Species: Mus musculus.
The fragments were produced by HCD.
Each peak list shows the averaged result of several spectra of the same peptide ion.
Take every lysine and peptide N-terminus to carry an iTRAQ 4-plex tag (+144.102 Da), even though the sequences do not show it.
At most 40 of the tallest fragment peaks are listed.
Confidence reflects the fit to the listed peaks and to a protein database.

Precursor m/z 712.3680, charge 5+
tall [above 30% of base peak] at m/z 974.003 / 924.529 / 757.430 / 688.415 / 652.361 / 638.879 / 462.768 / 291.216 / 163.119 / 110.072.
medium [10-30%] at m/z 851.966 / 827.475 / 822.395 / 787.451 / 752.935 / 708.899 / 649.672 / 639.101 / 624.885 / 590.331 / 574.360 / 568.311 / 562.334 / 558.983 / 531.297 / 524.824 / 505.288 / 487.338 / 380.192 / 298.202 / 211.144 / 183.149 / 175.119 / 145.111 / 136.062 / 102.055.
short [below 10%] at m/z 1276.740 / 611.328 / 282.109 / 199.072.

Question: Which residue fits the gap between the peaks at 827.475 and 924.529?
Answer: The spacing of 97.054 matches proline (P), whose residue mass is 97.053.

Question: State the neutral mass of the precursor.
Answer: The value is 3556.804 Da, the product of (m/z − 1.00728) and 5.

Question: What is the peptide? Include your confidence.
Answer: KKTEEVEVES(ph)EEDPILEHPPENPVK
Conf.: near certain, 99%
Next best: none

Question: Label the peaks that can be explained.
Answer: 102.06 = Imm-E | 110.07 = Imm-H | 145.11 = tag ion | 183.15 = PI-CO internal | 211.14 = PI internal | 291.22 = y1 | 380.19 = LEH internal | 462.77 = y7²⁺ | 487.34 = y3 | 505.29 = y12³⁺ | 524.82 = b5²⁺ | 531.30 = y8²⁺ | 574.36 = b6²⁺ | 590.33 = PILEH internal | 638.88 = b7²⁺ | 652.36 = y10²⁺ | 688.42 = b8²⁺ | 708.90 = y11²⁺ | 752.94 = b9²⁺ | 757.43 = y12²⁺ | 787.45 = b10-H3PO4²⁺ | 827.48 = y6 | 851.97 = b11-H3PO4²⁺ | 924.53 = y7 | 974.00 = b13-H3PO4²⁺ | 1276.74 = b7

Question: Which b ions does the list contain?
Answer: b5, b6, b7, b8 and b9.

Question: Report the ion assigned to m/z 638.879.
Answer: Ion: b7²⁺. m/z: 638.879. Corresponds to the first 7 residues (KKTEEVE), charge 2+.

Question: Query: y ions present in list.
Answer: y1, y3, y6, y7, y8, y10, y11 and y12.